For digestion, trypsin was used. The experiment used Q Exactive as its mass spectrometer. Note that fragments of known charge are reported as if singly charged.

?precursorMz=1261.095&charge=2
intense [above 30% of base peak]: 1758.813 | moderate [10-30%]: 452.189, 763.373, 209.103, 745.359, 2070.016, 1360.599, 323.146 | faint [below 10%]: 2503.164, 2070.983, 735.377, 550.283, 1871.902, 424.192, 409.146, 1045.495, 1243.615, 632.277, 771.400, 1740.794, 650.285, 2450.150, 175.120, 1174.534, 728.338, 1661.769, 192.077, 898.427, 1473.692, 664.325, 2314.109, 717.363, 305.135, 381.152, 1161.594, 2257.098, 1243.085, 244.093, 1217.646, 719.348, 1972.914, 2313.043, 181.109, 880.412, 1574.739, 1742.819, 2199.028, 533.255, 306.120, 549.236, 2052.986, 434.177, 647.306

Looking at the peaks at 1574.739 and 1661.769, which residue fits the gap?
The two peaks differ by 87.030; this matches serine (S), residue mass 87.032.

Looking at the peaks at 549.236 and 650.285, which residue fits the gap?
The gap equals 101.049 and corresponds to threonine (T), which has a residue mass of 101.048.

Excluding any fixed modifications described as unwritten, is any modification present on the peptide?
No, there is none to report.

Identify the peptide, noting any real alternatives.
AHNEPTIPSTIGEEFSFNPFMR (0.99)

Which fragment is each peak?
175.12 is y1, 550.28 is y4, 664.33 is y5, 898.43 is y7, 1045.50 is y8, 1174.53 is y9, 1360.60 is y11, 1473.69 is y12, 1574.74 is y13, 1661.77 is y14, 1758.81 is y15, 1871.90 is y16, 1972.91 is y17, 2070.02 is y18, 2199.03 is y19, 2450.15 is y21, 209.10 is b2, 323.15 is b3, 452.19 is b4, 549.24 is b5, 650.29 is b6, 763.37 is b7, 1161.59 is b11, 533.26 is y4-NH3, 647.31 is y5-NH3, 880.41 is y7-H2O, 728.34 is y12-H2O(2+), 1740.79 is y15-H2O, 2052.99 is y18-NH3, 305.14 is b3-H2O, 306.12 is b3-NH3, 434.18 is b4-H2O, 632.28 is b6-H2O, 745.36 is b7-H2O, 181.11 is a2, 424.19 is a4, 735.38 is a7, 244.09 is internal NE, 381.15 is internal HNE